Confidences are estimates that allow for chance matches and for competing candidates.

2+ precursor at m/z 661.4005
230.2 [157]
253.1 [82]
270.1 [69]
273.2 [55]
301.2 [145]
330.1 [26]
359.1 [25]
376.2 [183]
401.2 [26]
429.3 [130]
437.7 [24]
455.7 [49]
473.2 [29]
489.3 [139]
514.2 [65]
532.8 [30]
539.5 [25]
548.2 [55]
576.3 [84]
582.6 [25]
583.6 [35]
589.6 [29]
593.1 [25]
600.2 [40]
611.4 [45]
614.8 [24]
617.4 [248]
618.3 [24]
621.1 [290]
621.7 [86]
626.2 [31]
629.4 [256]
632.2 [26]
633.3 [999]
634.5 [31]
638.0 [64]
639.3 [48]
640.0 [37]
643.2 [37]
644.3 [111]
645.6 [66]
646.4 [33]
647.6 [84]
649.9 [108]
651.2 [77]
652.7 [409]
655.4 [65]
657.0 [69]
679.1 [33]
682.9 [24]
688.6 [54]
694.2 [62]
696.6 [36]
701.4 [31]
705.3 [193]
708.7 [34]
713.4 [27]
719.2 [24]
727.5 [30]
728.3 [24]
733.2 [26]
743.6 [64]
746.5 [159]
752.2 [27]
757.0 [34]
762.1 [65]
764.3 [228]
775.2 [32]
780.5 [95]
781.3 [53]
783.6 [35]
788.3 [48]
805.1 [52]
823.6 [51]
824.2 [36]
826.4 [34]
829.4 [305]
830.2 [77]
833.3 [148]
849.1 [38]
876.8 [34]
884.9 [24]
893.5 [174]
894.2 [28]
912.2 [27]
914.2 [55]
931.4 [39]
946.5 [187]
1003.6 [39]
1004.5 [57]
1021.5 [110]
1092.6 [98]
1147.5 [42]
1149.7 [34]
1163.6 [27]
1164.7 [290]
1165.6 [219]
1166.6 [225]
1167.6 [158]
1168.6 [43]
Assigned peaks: 376.2 (y1 +K[TMT6plex]), 489.3 (y2 +L), 617.4 (y3 +Q), 746.5 (y4 +E), 893.5 (y5 +F), 1021.5 (y6 +Q), 301.2 (b1 +[TMT6plex]-A), 429.3 (b2 +Q), 576.3 (b3 +F), 705.3 (b4 +E), 833.3 (b5 +Q), 946.5 (b6 +L), 1003.6 (y6-H2O), 273.2 (a1), 401.2 (a2), 652.7 (p-H2O 2+), 618.3 (y3 13C)
Call: [TMT6plex]-AQFEQLK[TMT6plex], probability 90%
PTMs: a TMT 6/10/11-plex tag on the N-terminus and a TMT 6/10/11-plex tag on K7 | Stretches of unproven order: none

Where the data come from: Sampled organism(s): Homo sapiens. Proteolysis: trypsin. Spectra were recorded on Orbitrap Fusion using CID fragmentation. Low-resolution MS/MS; allow 0.5 m/z on fragment masses.